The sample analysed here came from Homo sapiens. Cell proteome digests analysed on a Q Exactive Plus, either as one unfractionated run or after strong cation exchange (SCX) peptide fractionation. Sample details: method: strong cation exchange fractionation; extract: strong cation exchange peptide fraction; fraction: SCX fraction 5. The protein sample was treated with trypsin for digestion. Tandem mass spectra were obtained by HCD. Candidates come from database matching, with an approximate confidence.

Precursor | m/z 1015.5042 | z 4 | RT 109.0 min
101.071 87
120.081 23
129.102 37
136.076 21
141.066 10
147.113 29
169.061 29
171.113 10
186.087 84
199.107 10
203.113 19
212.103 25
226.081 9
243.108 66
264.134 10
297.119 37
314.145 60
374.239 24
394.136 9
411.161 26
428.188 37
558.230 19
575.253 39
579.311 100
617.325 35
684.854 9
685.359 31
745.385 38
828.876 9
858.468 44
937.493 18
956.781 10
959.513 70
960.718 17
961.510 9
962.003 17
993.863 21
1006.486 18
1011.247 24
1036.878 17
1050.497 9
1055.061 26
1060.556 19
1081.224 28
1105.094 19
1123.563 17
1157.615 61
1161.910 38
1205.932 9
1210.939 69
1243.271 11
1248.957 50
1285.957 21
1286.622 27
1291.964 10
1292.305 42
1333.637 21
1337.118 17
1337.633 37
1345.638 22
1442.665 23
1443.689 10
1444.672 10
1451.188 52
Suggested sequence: ANQNFDEMEGIRETSQVILRPSSSPNPTTIQNENLK selected as M+1 (0.90)
Calculated mass: 4056.9811 Da
Share of listed intensity explained: 76%
Bonds covered: 17 of 35
Source protein: Kinase D-interacting substrate of 220 kDa (KIDINS220, Q9ULH0)
Location: 1695-1730
Taxon: Homo sapiens
Ions assigned:
m/z 101.07: imm(Q)
m/z 120.08: imm(F)
m/z 129.10: y1-H2O+
m/z 147.11: y1+
m/z 169.06: b2-NH3+
m/z 171.11: int. GI
m/z 186.09: b2+
m/z 199.11: int. PT
m/z 212.10: int. PN
m/z 243.11: int. NQ
m/z 297.12: b3-NH3+
m/z 314.15: b3+
m/z 374.24: y3+
m/z 411.16: b4-NH3+
m/z 428.19: b4+
m/z 558.23: b5-NH3+
m/z 575.25: b5+
m/z 579.31: y10++
m/z 617.33: y5+
m/z 684.85: y12++
m/z 685.36: y12++ M+1
m/z 745.39: y6+
m/z 858.47: y7+
m/z 959.51: y8+
m/z 993.86: y27+++
m/z 1036.88: y28+++
m/z 1055.06: y19++
m/z 1060.56: y9+
m/z 1123.56: y30+++
m/z 1157.62: y10+
m/z 1161.91: y31+++
m/z 1210.94: y32+++
m/z 1248.96: y33+++
m/z 1337.12: b24-NH3++
m/z 1345.64: b24++
m/z 1442.67: b26-NH3++
m/z 1451.19: b26++